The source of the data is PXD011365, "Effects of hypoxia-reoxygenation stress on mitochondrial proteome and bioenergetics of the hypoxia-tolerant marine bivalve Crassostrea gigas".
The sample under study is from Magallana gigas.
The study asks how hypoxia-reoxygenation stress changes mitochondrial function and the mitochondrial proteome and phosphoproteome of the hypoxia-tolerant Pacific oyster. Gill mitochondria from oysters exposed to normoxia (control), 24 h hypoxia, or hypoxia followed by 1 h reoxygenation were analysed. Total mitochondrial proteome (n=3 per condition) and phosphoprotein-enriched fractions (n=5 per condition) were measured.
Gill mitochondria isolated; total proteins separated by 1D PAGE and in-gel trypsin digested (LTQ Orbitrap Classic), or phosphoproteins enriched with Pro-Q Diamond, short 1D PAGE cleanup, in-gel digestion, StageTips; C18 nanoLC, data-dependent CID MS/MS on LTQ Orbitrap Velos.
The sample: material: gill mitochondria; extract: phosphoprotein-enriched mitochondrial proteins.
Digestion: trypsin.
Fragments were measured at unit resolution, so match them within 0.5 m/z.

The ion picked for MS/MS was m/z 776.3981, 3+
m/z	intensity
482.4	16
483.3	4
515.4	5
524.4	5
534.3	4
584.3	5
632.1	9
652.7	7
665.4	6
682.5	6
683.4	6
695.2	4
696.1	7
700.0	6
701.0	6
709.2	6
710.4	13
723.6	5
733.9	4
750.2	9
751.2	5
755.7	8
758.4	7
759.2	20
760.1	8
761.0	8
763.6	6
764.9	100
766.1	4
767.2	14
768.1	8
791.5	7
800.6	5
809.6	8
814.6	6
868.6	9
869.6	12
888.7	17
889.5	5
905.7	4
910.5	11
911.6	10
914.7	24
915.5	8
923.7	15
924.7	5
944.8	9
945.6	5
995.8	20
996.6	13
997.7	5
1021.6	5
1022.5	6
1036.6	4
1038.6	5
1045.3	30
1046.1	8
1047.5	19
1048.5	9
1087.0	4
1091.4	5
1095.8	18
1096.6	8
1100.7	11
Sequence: HTVTIMQGANNIHTVLDFTSK [99%]
Calculated monoisotopic mass: 2326.1740 Da
Mass error: -0.6 ppm
Explained intensity: 37%
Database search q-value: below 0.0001
Residues the ladder does not order: A9-H13, T14-V15, L16-D17, F18-K21
Fragment annotation:
y19 2+: 1045.3
b17-H2O 2+: 914.7
y18 2+: 995.8
y14 2+: 759.2
y9 or b19 2+: 1047.5
y20 2+: 1095.8
y16 2+: 888.7
y4: 482.4
b17 2+: 923.7
y6: 710.4
y8: 910.5
b8: 868.6
y17 2+: 944.8
y7-H2O: 791.5
b6: 683.4
y4 iso1: 483.3